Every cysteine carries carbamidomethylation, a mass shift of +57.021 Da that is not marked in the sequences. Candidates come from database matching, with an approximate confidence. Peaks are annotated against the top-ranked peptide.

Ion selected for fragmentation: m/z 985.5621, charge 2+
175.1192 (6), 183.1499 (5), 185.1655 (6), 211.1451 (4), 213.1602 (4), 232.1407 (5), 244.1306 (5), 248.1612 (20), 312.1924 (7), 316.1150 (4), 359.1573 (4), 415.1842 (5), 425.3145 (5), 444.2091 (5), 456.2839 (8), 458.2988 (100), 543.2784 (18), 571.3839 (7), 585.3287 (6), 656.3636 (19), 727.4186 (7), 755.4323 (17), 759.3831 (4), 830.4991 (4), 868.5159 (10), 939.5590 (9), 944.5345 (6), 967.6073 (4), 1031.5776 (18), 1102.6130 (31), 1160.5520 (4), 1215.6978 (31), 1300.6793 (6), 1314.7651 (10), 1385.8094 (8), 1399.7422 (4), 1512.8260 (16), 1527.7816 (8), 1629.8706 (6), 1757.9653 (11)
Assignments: {"183.1499": "int. IP-CO", "185.1655": "a2", "211.1451": "int. IP", "213.1602": "b2", "244.1306": "int. KD", "248.1612": "y2", "312.1924": "int. PIT", "316.1150": "int. DEA", "415.1842": "int. DEAV", "444.2091": "int. KDEA", "456.2839": "b4", "458.2988": "y4", "571.3839": "y5", "585.3287": "b5", "656.3636": "b6", "755.4323": "b7", "830.4991": "y8", "868.5159": "b8", "939.5590": "b9", "944.5345": "y9", "1031.5776": "y10", "1102.6130": "y11", "1215.6978": "y12", "1314.7651": "y13", "1385.8094": "y14", "1399.7422": "b14", "1512.8260": "b15", "1629.8706": "y16", "1757.9653": "y17"}
Top hit: LVKDEAVLASNTSAIPITK, 99%
PTMs: none
Mass error: +0.0 ppm
Backbone bonds with an ion: 13 of 18
Order not shown by the fragments: L1-V2, T12-A14, P16-I17, T18-K19

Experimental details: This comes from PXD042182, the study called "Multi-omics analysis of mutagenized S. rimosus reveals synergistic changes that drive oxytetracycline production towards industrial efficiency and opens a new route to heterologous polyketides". The specimen is from Streptomyces rimosus subsp. rimosus. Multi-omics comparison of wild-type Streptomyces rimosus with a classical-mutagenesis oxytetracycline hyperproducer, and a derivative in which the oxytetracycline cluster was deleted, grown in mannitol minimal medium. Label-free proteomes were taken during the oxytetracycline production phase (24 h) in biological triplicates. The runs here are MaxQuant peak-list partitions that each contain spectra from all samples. Recorded for this sample: material: cells. Digestion was done with trypsin. MS used: Q Exactive HF. Processing: isotope clusters collapsed and converted to charge 1; other peaks left as measured.